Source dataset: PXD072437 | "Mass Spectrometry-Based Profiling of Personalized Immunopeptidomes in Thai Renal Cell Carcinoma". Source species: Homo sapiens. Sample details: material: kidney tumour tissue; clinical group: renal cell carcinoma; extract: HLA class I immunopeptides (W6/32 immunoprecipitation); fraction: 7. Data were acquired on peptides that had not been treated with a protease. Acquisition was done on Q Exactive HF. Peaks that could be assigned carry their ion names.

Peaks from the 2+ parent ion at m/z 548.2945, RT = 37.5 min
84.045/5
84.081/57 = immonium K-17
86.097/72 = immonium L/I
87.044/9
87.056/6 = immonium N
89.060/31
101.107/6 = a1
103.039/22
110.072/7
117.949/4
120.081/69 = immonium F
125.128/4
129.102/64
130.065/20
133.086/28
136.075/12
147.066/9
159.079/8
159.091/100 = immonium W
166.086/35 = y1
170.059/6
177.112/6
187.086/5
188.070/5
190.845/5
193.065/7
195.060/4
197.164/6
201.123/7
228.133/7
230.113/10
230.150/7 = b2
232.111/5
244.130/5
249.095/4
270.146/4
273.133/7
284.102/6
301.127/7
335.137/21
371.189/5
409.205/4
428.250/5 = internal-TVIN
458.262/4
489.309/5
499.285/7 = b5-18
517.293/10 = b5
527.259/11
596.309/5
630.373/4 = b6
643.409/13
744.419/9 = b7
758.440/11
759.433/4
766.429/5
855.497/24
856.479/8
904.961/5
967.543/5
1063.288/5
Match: KTSTVINWF (confident)
Modified residues: none
Molecular formula: C52H78N12O14
Mass error: -1.5 ppm
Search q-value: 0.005
Neutral mass: 1094.574 Da
Order taken from the database: K1-T2, S3-V5